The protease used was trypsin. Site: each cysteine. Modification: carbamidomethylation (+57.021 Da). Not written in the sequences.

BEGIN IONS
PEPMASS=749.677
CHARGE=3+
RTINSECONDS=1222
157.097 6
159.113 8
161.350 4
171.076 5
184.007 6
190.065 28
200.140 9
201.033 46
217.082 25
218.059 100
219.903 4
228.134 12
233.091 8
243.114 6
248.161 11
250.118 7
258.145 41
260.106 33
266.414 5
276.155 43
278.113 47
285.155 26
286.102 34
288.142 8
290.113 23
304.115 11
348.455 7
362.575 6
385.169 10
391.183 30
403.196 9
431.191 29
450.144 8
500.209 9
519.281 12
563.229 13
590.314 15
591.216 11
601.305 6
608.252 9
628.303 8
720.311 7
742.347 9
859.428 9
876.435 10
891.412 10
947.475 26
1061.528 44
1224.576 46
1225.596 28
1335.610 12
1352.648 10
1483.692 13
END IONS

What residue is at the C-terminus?
It is lysine (K).

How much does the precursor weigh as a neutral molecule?
2246.009 Da = 3 × (m/z − 1.00728).

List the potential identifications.
GCYNLGVMQYNAQGTAKDEK
Reliability: very strong, 99%
Alternative assignments: nothing close

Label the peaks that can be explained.
b2: 218.059
int YN: 278.113
y11: 1224.576
y10: 1061.528
y2: 276.155
y2-H2O: 258.145
int MQ: 260.106
y3: 391.183
a2: 190.065
y9: 947.475
int NLG: 285.155
y5: 590.314
y13: 1483.692
int NL: 228.134
y4: 519.281
y12-NH3: 1335.610
b5-NH3: 591.216
y8: 876.435
y12: 1352.648
y13++: 742.347
b5: 608.252
int AK: 200.140
y8-NH3: 859.428
int YN-CO: 250.118
int GV: 157.097

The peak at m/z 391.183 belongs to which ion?
At m/z 391.183 the ion is y3, which denotes the last 3 residues (DEK), charge 1+.

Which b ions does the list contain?
b2 and b5.

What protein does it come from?
Beta-lactamase HcpA (hcpA, O25001, Helicobacter pylori), residues 203 to 222.